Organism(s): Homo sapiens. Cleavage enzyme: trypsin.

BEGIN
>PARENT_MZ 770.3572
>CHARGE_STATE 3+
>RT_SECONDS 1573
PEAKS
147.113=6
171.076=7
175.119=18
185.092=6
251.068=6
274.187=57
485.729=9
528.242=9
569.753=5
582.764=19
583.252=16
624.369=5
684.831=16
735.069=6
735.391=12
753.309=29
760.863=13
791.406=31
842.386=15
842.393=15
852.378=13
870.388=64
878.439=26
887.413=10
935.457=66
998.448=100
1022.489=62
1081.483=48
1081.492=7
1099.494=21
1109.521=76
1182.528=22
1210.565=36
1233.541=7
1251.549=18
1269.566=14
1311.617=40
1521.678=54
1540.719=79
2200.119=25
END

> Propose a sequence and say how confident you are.
C[Carbamidomethyl]ERHTSVQTTSSGSGPFTDVR
Est. probability: 99%

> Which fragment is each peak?
- 998.448: b8
- 1109.521: y11
- 935.457: y9
- 870.388: b7
- 1022.489: y10
- 274.187: y2
- 1081.483: b9-18
- 1311.617: y13
- 1210.565: y12
- 791.406: y7
- 753.309: b6-18
- 878.439: y8
- 1182.528: b10-18
- 1099.494: b9
- 175.119: y1
- 842.393: a7
- 1269.566: b11-18
- 760.863: y15-18^2
- 852.378: b7-18

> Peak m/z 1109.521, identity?
m/z 1109.521 is labelled y11, which refers to the last 11 residues (SSGSGPFTDVR), charge 1+.